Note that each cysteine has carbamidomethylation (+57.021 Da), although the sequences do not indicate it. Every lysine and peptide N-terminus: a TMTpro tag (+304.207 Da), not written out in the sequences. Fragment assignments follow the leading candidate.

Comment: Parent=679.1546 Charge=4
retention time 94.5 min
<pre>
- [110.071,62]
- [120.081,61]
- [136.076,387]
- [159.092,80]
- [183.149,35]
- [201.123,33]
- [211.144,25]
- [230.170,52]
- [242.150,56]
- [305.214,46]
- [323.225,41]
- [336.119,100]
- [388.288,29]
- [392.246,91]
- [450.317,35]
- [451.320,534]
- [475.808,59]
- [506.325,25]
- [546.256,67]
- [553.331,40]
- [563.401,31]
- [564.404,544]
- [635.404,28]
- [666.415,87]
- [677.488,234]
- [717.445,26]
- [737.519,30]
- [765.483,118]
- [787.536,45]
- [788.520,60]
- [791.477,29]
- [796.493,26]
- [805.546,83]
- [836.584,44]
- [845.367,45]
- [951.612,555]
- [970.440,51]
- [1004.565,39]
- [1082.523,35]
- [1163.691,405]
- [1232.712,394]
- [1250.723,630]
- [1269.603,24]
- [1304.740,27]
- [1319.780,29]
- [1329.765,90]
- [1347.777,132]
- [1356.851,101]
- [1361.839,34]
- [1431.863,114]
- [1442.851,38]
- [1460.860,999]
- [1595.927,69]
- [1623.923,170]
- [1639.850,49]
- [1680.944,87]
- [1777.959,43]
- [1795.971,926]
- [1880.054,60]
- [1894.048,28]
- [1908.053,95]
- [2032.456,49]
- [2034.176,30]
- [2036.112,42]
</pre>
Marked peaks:
136.076  imm Y
183.149  int PL-CO
211.144  int PL
242.150  int LQ
305.214  intact tag
336.119  int YGD
451.320  y1
546.256  int PLYGD
564.404  y2
677.488  y3
737.519  b1
787.536  y4-H2O
788.520  y4-NH3
805.546  y4
836.584  b2
951.612  b3
1163.691  b5
1232.712  b6-H2O
1250.723  b6
1319.780  a7
1329.765  b7-H2O
1347.777  b7
1442.851  b8-H2O
1460.860  b8
1595.927  a9
1623.923  b9
1680.944  b10
1777.959  b11-H2O
1795.971  b11
Best candidate: KVDPDSPLYGDLQLLK 0.99
Modified residues: only the fixed ones | Precursor mass error: +0.3 ppm | Intensity explained: 79% | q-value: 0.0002 | Source protein: Ubiquitin-conjugating enzyme E2 Q2 (Ube2q2l, A6JZZ5) | Residues: 242-257 | Species: Rattus norvegicus | Neutral mass: 2712.589 Da

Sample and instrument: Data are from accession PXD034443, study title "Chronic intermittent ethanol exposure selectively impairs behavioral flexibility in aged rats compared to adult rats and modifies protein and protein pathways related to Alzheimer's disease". Sample from Rattus norvegicus. The sample: material: hippocampus; time: young adult (8 weeks old at start); tmt mix: ethanol gavage and water gavage rats; fraction: 8. The digest was prepared with trypsin. Mass spectrometer used: Q Exactive HF.